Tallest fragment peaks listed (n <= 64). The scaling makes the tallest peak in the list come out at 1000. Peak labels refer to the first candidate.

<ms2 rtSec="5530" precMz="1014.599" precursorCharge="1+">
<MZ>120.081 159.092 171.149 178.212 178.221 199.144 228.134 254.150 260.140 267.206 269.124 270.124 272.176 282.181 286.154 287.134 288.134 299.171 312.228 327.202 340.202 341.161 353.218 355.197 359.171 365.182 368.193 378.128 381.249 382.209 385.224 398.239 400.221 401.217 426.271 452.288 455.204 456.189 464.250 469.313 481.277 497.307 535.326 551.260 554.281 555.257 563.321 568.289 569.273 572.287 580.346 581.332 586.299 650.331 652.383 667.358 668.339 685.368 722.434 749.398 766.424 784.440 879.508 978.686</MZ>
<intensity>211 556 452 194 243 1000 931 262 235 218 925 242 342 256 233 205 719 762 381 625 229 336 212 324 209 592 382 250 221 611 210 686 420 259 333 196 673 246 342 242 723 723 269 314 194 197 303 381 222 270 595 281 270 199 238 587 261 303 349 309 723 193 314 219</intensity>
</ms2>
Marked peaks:
* 159.09 = imm(W)
* 171.15 = a2
* 199.14 = b2
* 269.12 = int. NAT-H2O
* 287.13 = int. NAT
* 299.17 = int. LNA
* 312.23 = b3
* 327.20 = int. VLN
* 341.16 = int. ATW-H2O
* 359.17 = int. ATW
* 398.24 = int. VLNA
* 400.22 = int. LNAT
* 401.22 = int. TWL
* 426.27 = b4
* 469.31 = a5
* 497.31 = b5
* 580.35 = b6-H2O
* 581.33 = b6-NH3
* 685.37 = y6-H2O
* 766.42 = b7-H2O
* 784.44 = b7
* 879.51 = b8-H2O
Leading candidate: VVLNATWLV (prob. 98%)
Modifications: none | Share of listed intensity explained: 43% | Cleavages seen: 5 of 8 | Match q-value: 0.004 | Protein: Stearoyl-CoA desaturase (SCD, O00767)

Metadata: Species sampled: Homo sapiens. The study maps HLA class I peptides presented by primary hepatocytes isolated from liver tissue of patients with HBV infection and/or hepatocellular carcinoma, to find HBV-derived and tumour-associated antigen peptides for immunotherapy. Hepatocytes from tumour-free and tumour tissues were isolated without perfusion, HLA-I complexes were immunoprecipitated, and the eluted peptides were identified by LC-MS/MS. Recorded for this sample: extract: HLA-I bound peptides (immunoprecipitation). Enzyme: none (no digestion step). Acquired on Orbitrap Fusion Lumos with HCD.